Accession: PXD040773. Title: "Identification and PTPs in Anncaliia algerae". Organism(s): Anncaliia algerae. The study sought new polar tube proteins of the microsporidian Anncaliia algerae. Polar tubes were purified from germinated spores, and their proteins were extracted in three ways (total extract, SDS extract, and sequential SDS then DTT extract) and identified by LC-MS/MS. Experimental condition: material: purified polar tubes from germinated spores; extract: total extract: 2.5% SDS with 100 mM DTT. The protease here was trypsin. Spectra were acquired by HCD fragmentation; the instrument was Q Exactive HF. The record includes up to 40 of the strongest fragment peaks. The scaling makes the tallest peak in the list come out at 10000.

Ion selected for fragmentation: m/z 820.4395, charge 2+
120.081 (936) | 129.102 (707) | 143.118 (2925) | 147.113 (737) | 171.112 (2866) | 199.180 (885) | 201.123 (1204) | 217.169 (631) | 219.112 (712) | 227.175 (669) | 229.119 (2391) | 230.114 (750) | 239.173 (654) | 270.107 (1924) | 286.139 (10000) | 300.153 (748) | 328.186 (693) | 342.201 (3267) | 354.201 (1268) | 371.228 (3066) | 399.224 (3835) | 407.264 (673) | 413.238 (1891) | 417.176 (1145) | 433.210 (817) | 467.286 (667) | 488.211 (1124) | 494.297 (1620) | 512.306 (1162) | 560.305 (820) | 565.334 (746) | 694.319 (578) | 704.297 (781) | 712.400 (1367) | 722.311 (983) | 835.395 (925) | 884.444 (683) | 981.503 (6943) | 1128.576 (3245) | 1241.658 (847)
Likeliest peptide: AVDLLFPGDFASFIK (confidence 0.99)
Mods: none
Chemical formula: C80H118N16O21
Error: -0.8 ppm
Intensity explained: 83%
Bond coverage: 11 of 14
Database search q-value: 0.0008
Protein match: Core Histone H2A/H2B/H3 domain-containing protein (H312_03115, A0A059EXP7)
Residues: 109-123
Order not shown by the fragments: A1-V2, G8-D9, F13-I14
Explained peaks: y1 147.113 | y3 407.264 | y4 494.297 | y5 565.334 | y6 712.400 | y8 884.444 | y9 981.503 | y10 1128.576 | y11 1241.658 | b2 171.112 | b3 286.139 | b4 399.224 | b5 512.306 | y1-H2O 129.102 | a2 143.118 | a4 371.228 | int(LL-CO) 199.180 | int(DL-CO) 201.123 | int(FA) 219.112 | int(LL) 227.175 | int(DL) 229.119 | int(PGD) 270.107 | int(VDL) 328.186 | int(DLL) 342.201 | int(FPGD) 417.176 | int(PGDFA) 488.211 | immonium F 120.081